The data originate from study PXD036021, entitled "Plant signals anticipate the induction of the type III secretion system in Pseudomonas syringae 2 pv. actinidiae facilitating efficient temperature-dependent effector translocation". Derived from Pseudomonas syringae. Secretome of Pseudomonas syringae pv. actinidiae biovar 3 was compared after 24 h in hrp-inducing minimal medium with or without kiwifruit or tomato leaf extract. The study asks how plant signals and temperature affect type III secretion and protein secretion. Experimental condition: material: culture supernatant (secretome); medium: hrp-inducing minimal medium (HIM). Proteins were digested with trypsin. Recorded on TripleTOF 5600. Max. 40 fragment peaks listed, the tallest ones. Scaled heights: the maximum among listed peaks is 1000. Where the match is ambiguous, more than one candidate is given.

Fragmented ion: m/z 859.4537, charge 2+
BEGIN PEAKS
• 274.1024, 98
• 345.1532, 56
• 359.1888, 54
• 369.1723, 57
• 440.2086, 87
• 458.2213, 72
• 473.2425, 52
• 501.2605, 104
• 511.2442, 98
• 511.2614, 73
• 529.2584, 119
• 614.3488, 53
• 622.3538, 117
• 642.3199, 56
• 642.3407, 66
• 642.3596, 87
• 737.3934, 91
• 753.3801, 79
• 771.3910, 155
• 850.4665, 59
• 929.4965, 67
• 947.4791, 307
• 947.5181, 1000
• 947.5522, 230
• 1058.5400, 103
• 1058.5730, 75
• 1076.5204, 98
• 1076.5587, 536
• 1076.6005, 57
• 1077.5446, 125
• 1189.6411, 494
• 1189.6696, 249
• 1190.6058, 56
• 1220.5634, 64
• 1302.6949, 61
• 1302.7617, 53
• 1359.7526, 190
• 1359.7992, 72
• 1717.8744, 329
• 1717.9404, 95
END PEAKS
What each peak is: y5 (622.3538), y6 (737.3934), y7 (850.4665), y8 (947.5181), y9 (1076.5587), y10 (1189.6411), y12 (1359.7526), b6 (529.2584), b7 (642.3407), b8 (771.3910), y8-18 (929.4965), y9-18 (1058.5400), b6-18 (511.2442), b8-18 (753.3801), a7 (614.3488), internal-SEG (274.1024)
Proposed sequence: AASEGLLEPLDFNTIK (90%)
Mods: none | Monoisotopic mass: 1716.8934 Da | Precursor mass error: -0.3 ppm | Explained intensity: 56% | Bond coverage: 7 of 15 | Measured neutral mass: 1716.893 Da | Residues whose order the peaks leave open: A1-E4, G5-L6, F12-K16